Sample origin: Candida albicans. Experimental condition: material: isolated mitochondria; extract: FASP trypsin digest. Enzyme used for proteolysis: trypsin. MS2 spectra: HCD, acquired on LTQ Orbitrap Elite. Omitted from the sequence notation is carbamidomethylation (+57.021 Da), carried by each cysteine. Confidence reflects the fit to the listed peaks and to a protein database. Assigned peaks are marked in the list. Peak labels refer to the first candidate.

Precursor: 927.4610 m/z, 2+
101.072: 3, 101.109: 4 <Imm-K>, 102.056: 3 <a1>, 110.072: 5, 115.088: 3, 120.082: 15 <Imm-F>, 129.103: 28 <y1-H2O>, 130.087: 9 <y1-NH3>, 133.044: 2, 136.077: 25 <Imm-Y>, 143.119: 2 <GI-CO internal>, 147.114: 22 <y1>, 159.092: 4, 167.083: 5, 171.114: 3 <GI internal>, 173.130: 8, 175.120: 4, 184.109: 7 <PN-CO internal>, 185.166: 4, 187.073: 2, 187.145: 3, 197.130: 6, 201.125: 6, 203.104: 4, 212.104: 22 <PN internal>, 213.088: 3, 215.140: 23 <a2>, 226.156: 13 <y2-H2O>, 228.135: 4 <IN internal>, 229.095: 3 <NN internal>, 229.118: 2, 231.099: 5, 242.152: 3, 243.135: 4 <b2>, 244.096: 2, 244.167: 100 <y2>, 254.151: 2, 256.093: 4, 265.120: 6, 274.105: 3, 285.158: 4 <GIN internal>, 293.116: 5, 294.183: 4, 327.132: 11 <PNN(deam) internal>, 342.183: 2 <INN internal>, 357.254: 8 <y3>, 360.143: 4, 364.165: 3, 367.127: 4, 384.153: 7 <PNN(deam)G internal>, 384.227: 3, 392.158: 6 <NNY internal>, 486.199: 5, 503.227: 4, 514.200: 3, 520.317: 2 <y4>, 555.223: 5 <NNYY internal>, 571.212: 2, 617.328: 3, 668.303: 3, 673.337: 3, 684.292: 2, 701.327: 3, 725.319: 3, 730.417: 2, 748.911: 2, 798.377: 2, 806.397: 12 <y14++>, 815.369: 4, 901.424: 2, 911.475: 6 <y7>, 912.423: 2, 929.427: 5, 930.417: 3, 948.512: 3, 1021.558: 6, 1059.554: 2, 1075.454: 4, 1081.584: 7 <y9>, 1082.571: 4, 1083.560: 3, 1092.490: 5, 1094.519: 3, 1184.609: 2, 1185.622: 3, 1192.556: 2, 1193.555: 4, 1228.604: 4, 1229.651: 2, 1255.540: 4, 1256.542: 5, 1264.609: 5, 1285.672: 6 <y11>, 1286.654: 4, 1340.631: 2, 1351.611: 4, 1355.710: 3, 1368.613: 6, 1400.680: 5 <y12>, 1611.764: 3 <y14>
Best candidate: ELPNN(deam)GFGINNYYIPK
Probability: 0.90
Modified residues: deamidation on N5 | Elemental formula: C86H124N20O26 | Calculated monoisotopic mass: 1852.8996 Da | Mass error: +4.2 ppm | Matched intensity: 60% | Organism: Candida albicans